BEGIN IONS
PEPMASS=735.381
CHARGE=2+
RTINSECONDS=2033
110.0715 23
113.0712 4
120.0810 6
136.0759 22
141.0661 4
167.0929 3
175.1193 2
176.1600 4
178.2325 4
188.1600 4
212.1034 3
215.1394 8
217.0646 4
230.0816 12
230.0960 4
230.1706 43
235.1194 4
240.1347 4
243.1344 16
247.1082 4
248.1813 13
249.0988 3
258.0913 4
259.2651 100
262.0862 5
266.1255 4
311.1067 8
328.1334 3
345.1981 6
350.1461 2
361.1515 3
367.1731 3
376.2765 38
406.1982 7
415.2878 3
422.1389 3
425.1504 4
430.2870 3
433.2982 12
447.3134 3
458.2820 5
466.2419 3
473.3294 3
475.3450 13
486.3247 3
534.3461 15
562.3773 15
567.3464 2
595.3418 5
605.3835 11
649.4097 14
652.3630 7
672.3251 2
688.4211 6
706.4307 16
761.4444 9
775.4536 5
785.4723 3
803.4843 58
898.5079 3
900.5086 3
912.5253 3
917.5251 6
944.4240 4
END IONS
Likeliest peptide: LEYM(ox)NPGSSVK(tmt)
Confidence: 99%
Modified residues: oxidation on M4 and a TMT 6/10/11-plex tag on K11
Calculated monoisotopic mass: 1468.7435 Da
Explained intensity: 44%
Cleavages seen: 9 of 10
Organism: Bacillus subtilis
Neutral mass: 1468.747 Da
Residues the ladder does not order: L1-E2
Ions assigned:
136.0759	immonium Y
215.1394	a2
230.1706	tag ion
243.1344	b2
376.2765	y1
406.1982	b3
425.1504	internal-YM(ox)N
475.3450	y2
562.3773	y3
649.4097	y4
688.4211	y5-H2O
706.4307	y5
785.4723	y6-H2O
803.4843	y6
900.5086	y7-NH3
917.5251	y7

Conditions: Sample: Bacillus subtilis PY79. Enzymatic digestion was performed using trypsin. Recorded on Orbitrap Fusion.